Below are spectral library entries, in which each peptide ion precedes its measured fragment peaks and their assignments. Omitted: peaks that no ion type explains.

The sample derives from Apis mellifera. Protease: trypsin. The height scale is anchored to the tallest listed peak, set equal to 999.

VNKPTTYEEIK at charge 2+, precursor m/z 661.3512
70.066 : 66 <imm. P>
72.081 : 348 <imm. V>
86.098 : 62 <imm. L/I>
129.104 : 999 <y1-H2O>
136.074 : 62 <imm. Y>
147.114 : 142 <y1>
186.124 : 23 <a2>
214.119 : 105 <b2>
260.198 : 111 <y2>
324.202 : 36 <b3-H2O>
325.185 : 43 <b3-NH3>
342.211 : 41 <b3>
371.230 : 50 <y3-H2O>
372.215 : 31 <y3-NH3>
389.237 : 36 <y3>
394.163 : 32 <TYE internal>
422.152 : 52 <YEE internal>
518.278 : 30 <y4>
523.197 : 34 <TYEE internal>
545.787 : 22 <y9-H2O++>
546.279 : 38 <y9-NH3++>
554.790 : 61 <y9++>
611.817 : 26 <y10++>
681.337 : 54 <y5>
721.303 : 149 <PTTYEE internal>
782.392 : 64 <y6>
883.430 : 79 <y7>
962.483 : 32 <y8-H2O>
980.492 : 537 <y8>
1108.579 : 24 <y9>
Conf.: very strong

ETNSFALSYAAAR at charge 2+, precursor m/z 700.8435
102.054 : 197 <a1>
175.117 : 299 <y1>
203.103 : 331 <a2>
204.102 : 85 <a2 M+1>
216.092 : 91 <TN internal>
235.110 : 132 <SF internal>
300.171 : 100 <y3-NH3>
327.129 : 140 <b3-H2O>
414.160 : 235 <b4-H2O>
415.139 : 131 <b4-NH3>
420.191 : 135 <NSFA internal>
561.223 : 176 <b5-H2O>
621.300 : 102 <y6-NH3>
638.318 : 999 <y6>
751.405 : 790 <y7>
804.430 : 135 <y8-H2O>
822.442 : 850 <y8>
969.509 : 323 <y9>
1056.540 : 276 <y10>
1170.569 : 134 <y11>
Conf.: very strong

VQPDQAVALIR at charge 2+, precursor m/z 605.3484
70.066 : 472 <imm. P>
72.081 : 999 <imm. V>
86.097 : 195 <imm. L/I>
101.071 : 88 <imm. Q>
175.119 : 210 <y1>
185.089 : 143 <PD-CO internal>
200.138 : 57 <a2>
211.111 : 289 <b2-NH3>
213.088 : 67 <PD internal>
228.135 : 480 <b2>
242.148 : 56 <AVA internal>
341.148 : 297 <QPD internal>
377.247 : 84 <y7-NH3++>
401.287 : 126 <y3>
412.189 : 199 <PDQA internal>
472.321 : 327 <y4>
511.247 : 78 <PDQAV internal>
546.812 : 54 <y10-H2O++>
571.399 : 205 <y5>
582.288 : 91 <PDQAVA internal>
642.445 : 167 <y6>
770.492 : 228 <y7>
885.525 : 82 <y8>
982.570 : 786 <y9>
Conf.: very strong

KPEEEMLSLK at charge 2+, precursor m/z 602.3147
70.065 : 758 <imm. P>
84.081 : 999 <imm. K-NH3>
86.098 : 904 <imm. L/I>
87.104 : 99 <imm. L/I M+1>
129.098 : 166 <y1-H2O>
130.088 : 472 <y1-NH3>
147.112 : 353 <y1>
201.124 : 181 <LS internal>
226.153 : 364 <b2>
227.100 : 152 <PE internal>
259.089 : 88 <EE internal>
260.195 : 274 <y2>
347.239 : 168 <y3>
485.182 : 172 <PEEE internal>
529.758 : 220 <y9-NH3++>
538.274 : 408 <y9++>
591.350 : 73 <y5>
613.289 : 82 <b5>
616.228 : 179 <PEEEM internal>
702.369 : 112 <y6-H2O>
744.324 : 102 <b6>
839.398 : 113 <b7-H2O>
849.424 : 128 <y7>
978.449 : 90 <y8>
1075.542 : 232 <y9>
Conf.: very strong

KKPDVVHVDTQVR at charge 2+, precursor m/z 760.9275
70.065 : 70 <imm. P>
84.081 : 289 <imm. K-NH3>
175.120 : 61 <y1>
213.087 : 167 <PD internal>
237.132 : 60 <VH internal>
240.166 : 62 <b2-NH3>
257.196 : 187 <b2>
312.157 : 193 <PDV internal>
336.203 : 27 <VVH internal>
411.221 : 67 <PDVV internal>
427.719 : 49 <y7++>
469.274 : 39 <b4>
477.260 : 28 <y8++>
503.297 : 309 <y4>
526.798 : 83 <y9++>
548.276 : 106 <PDVVH internal>
568.339 : 28 <b5>
618.319 : 95 <y5>
632.834 : 999 <y11++>
647.359 : 29 <PDVVHV internal>
696.884 : 166 <y12++>
717.392 : 144 <y6>
751.910 : 57 <prec-H2O++>
854.439 : 165 <y7>
953.516 : 153 <y8>
1018.568 : 47 <b9>
1052.578 : 66 <y9>
1167.623 : 28 <y10>
1247.615 : 39 <y11-NH3>
1264.656 : 300 <y11>
Conf.: very strong

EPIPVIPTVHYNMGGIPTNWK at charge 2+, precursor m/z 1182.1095
159.090 : 478 <imm. W>
211.142 : 315 <PI internal>
310.212 : 733 <IPV internal>
333.190 : 168 <y2>
437.249 : 233 <b4>
447.225 : 168 <y3>
499.220 : 348 <PTNW internal>
518.304 : 711 <b5-H2O>
628.294 : 157 <y5-NH3>
645.330 : 966 <y5>
649.381 : 440 <b6>
709.331 : 157 <y12++>
712.333 : 168 <PTVHYN internal>
746.451 : 190 <b7>
857.909 : 608 <y15++>
914.454 : 402 <y16++>
928.533 : 244 <b9-H2O>
946.586 : 179 <b9>
1012.509 : 592 <y18++>
1083.653 : 190 <b10>
1173.102 : 999 <prec-H2O++>
1173.637 : 261 <prec-NH3++>
1280.619 : 271 <y11>
1417.672 : 271 <y12>
1700.882 : 348 <b16-H2O>
1714.847 : 592 <y15>
Conf.: very strong